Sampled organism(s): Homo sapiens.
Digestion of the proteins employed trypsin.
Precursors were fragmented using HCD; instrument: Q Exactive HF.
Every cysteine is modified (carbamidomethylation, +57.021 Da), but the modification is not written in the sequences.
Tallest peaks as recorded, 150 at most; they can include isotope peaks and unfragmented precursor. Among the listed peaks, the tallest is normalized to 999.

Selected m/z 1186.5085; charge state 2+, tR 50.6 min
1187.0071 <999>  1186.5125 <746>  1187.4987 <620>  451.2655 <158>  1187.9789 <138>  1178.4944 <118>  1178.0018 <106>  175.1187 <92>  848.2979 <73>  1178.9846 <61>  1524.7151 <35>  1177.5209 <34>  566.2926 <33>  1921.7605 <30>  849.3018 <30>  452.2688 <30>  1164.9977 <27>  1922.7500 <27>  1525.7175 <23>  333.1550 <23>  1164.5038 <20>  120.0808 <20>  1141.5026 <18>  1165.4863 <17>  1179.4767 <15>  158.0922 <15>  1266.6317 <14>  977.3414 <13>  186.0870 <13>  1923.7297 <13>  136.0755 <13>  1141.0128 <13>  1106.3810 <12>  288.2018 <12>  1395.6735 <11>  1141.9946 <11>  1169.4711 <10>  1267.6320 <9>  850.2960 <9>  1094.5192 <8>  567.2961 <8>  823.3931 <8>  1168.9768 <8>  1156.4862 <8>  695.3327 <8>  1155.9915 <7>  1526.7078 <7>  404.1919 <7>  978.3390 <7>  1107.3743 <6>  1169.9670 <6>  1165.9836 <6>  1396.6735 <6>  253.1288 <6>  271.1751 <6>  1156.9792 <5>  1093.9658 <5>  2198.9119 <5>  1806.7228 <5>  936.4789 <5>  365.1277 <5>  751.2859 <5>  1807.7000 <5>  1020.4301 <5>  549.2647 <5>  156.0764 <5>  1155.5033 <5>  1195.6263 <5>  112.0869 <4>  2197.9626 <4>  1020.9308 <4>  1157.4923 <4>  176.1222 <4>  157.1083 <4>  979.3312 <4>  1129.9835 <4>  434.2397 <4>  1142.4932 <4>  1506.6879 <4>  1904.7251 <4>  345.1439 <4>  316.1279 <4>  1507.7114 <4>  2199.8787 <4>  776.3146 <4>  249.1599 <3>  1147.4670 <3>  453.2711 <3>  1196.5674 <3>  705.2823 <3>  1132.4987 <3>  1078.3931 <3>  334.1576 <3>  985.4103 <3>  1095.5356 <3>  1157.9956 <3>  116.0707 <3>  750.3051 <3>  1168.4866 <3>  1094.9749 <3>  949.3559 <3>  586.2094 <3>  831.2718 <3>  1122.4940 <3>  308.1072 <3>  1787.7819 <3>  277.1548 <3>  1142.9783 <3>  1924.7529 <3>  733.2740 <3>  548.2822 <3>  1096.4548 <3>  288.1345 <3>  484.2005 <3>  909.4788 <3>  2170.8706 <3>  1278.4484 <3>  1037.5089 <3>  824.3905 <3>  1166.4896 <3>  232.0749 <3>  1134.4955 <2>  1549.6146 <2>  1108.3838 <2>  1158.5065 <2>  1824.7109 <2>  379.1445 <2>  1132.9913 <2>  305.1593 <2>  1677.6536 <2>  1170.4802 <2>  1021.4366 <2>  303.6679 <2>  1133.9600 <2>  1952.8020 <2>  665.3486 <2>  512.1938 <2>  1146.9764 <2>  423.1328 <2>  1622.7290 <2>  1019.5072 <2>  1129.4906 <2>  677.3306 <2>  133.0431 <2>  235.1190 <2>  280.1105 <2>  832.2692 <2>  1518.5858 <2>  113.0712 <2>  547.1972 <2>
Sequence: NAFACFDEEATGTIQEDYLR with a sodium ion in place of a proton (+21.982 Da) (unlocalised), 90%
Identified fragments: y1+ = 175.1187, y2+ = 288.2018, y3+ = 451.2655, y4+ = 566.2926, y5+ = 695.3327, y6+ = 823.3931, y7+ = 936.4789, y11+ = 1266.6317, y12+ = 1395.6735, y13+ = 1524.7151, y17++ = 1020.4301, y18++ = 1093.9658, y19++ = 1129.4906, b2+ = 186.0870, b3+ = 333.1550, b4+ = 404.1919, b7+ = 848.2979, b8+ = 977.3414, b9+ = 1106.3810, b14+ = 1549.6146, b16+ = 1806.7228, b17+ = 1921.7605, y1-H2O+ = 157.1083, y2-NH3+ = 271.1751, y3-NH3+ = 434.2397, y4-H2O+ = 548.2822, y4-NH3+ = 549.2647, y5-H2O+ = 677.3306, y8-H2O+ = 1019.5072, b3-NH3+ = 316.1279, b5-NH3+ = 547.1972, b7-NH3+ = 831.2718, b17-NH3+ = 1904.7251, a2+ = 158.0922, a3+ = 305.1593, a9+ = 1078.3931, precursor-NH3++ = 1178.0018, precursor++ = 1186.5125, internal AC = 232.0749, internal YL-CO = 249.1599, internal YL = 277.1548, internal CF-CO = 280.1105, internal CF = 308.1072, internal FAC = 379.1445, immonium R-NH3 = 112.0869, immonium F = 120.0808, immonium C(cam) = 133.0431, immonium Y = 136.0755, y1+ isotope = 176.1222, b3+ isotope = 334.1576, y3+ isotope = 452.2688, y3+ 2nd isotope = 453.2711, y4+ isotope = 567.2961, y6+ isotope = 824.3905, b7-NH3+ isotope = 832.2692, b7+ isotope = 849.3018, b8+ isotope = 978.3390, y17++ isotope = 1020.9308, y17++ 2nd isotope = 1021.4366, y19++ isotope = 1129.9835, precursor-NH3++ isotope = 1178.4944, precursor++ isotope = 1187.0071, precursor++ 2nd isotope = 1187.4987, y11+ isotope = 1267.6320, y12+ isotope = 1396.6735, y13+ isotope = 1525.7175, y13+ 2nd isotope = 1526.7078, b17+ isotope = 1922.7500